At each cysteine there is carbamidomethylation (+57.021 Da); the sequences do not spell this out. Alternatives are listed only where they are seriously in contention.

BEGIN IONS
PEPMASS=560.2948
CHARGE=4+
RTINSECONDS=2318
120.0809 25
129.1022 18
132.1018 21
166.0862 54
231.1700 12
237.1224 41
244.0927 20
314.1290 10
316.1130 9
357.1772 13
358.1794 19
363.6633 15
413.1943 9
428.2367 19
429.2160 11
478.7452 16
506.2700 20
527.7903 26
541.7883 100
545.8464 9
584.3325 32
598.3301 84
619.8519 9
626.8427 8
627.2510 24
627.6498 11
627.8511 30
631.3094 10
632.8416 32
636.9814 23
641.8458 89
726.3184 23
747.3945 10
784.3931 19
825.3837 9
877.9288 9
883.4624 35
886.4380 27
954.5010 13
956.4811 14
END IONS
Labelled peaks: y(1) +L 132.1018, y(2) +V 231.1700, y(8) 956.4811, y(8)++ 478.7452, b(9)++ 506.2700, b(10)++ +A 541.7883, b(11)++ +L 598.3301, b(12)++ +S 641.8458, b(12)+++ 428.2367, b(14)++ +PN 747.3945, b(16)++ +YD 886.4380, b(17)+++ +H 636.9814, b(12)-H2O++ 632.8416, b(16)-NH3++ 877.9288, int(PNYDH) 627.2510, int(PNYDHV) 726.3184
Suggested sequence: RTERPVNSAALSPNYDHVVL
Conf.: 90%
Elemental formula: C97H156N30O31
Calculated monoisotopic mass: 2237.1553 Da
Precursor mass error: -2.3 ppm
Organism: Homo sapiens
Observed mass: 2237.150 Da
Order not shown by the fragments: R1-A9, P13-N14, Y15-D16

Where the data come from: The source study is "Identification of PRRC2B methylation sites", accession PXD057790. In terms of species, the sample is from Homo sapiens. Recorded for this sample: strain: HEK 293T; extract: chymotrypsin digest. The proteins underwent chymotrypsin digestion. Instrument: Q Exactive; fragmentation: HCD.